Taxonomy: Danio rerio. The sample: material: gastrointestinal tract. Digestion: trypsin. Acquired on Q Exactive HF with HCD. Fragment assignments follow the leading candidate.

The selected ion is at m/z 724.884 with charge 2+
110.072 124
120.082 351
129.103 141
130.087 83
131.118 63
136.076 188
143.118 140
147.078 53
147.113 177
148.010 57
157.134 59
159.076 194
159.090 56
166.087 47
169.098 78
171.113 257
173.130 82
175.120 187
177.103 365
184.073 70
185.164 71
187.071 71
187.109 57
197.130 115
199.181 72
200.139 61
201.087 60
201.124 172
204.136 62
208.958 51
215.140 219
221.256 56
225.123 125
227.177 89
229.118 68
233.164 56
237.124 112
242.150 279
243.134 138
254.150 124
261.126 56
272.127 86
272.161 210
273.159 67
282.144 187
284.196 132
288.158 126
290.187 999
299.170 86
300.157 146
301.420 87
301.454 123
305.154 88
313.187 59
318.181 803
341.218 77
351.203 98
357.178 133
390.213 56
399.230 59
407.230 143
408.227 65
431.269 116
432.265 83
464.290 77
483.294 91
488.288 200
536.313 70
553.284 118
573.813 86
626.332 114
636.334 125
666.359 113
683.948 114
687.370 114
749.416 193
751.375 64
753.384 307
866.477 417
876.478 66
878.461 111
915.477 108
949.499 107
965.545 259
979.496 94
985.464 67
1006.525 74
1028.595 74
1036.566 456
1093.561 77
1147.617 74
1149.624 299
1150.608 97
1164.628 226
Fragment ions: 147.11 is y1 +K; 204.14 is y2 +G; 351.20 is y3 +F; 464.29 is y4 +I; 636.33 is y6 +GD; 749.42 is y7 +L; 878.46 is y8 +E; 949.50 is y9 +A; 1149.62 is y11 +LS; 300.16 is b2 +E[+57.0215]L; 985.46 is b9; 129.10 is y1-H2O; 130.09 is y1-NH3; 187.11 is y2-NH3; 282.14 is b2-H2O; 159.08 is a1; 272.16 is a2; 120.08 is imm(F)
Best match: E[+57.0215]LLSAELGDIFGK, toss-up, 50%; else [+57.0215]-ELLSAELGDIFGK, long shot, 35%
Taxon: Danio rerio; Measured neutral mass: 1447.753 Da